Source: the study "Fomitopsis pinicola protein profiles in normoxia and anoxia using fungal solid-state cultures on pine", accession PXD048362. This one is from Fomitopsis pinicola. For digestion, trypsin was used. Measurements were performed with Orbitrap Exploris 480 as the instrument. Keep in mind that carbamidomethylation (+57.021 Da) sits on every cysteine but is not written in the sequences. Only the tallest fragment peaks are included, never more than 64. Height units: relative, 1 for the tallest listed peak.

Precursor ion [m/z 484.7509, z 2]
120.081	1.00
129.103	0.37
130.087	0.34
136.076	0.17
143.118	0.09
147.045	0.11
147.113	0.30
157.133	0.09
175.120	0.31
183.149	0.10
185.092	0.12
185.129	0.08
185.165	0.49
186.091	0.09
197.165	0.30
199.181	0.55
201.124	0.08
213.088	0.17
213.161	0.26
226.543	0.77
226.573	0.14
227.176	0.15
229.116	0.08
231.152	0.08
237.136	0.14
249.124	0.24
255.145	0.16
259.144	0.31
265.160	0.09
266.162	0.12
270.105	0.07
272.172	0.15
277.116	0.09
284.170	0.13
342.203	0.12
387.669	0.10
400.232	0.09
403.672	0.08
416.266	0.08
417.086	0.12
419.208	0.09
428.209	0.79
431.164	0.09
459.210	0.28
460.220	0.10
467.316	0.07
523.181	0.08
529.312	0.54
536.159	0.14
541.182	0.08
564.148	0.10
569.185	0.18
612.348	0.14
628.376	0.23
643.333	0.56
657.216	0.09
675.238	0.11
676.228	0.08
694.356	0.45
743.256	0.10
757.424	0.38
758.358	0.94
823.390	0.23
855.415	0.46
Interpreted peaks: 758.358 = y6, 428.209 = y7^2, 643.333 = y5, 855.415 = y7, 175.120 = y1, 255.145 = y2-17, 272.172 = y2, 183.149 = a2, 419.208 = y7-18^2, 400.232 = y3
Suggested sequence: IPDGWQPR (secure, 99%)
Calculated mass: 967.4876 Da | Mass error: -0.3 ppm | Matched intensity: 25% | Bond coverage: 6 of 7 | Measured neutral mass: 967.487 Da | Order taken from the database: G4-W5